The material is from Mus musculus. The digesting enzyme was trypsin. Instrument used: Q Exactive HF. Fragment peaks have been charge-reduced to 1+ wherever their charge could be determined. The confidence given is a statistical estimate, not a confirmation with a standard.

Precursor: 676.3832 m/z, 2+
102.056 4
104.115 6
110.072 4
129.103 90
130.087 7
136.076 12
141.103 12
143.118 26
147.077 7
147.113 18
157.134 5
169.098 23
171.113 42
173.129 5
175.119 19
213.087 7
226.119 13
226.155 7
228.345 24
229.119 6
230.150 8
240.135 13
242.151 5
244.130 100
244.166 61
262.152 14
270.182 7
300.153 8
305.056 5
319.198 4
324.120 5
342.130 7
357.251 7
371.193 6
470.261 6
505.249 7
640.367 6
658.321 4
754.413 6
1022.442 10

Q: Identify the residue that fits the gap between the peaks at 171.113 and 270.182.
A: Spacing 99.069 -> valine (V), residue mass 99.068.

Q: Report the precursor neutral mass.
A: The m/z less the proton mass (1.00728), all multiplied by 2, is 1350.752 Da.

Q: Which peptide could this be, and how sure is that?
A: VAVEAKNPADLPK
Match probability: 0.99

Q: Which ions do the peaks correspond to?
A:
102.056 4 E immonium
104.115 6 n/a
110.072 4 n/a
129.103 90 y1-18
130.087 7 y1-17
136.076 12 n/a
141.103 12 n/a
143.118 26 a2
147.077 7 n/a
147.113 18 y1
157.134 5 n/a
169.098 23 n/a
171.113 42 b2
173.129 5 n/a
175.119 19 n/a
213.087 7 n/a
226.119 13 n/a
226.155 7 y2-18
228.345 24 n/a
229.119 6 n/a
230.150 8 n/a
240.135 13 n/a
242.151 5 n/a
244.130 100 n/a
244.166 61 y2
262.152 14 n/a
270.182 7 b3
300.153 8 n/a
305.056 5 n/a
319.198 4 n/a
324.120 5 n/a
342.130 7 n/a
357.251 7 y3
371.193 6 AVEA internal
470.261 6 b5
505.249 7 n/a
640.367 6 y6
658.321 4 n/a
754.413 6 y7
1022.442 10 n/a

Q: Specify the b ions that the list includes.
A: b2, b3 and b5.

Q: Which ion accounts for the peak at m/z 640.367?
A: m/z 640.367 is assigned as y6, that is, the last 6 residues (PADLPK), charge 1+.

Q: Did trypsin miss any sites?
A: The sequence shows 1: after K6.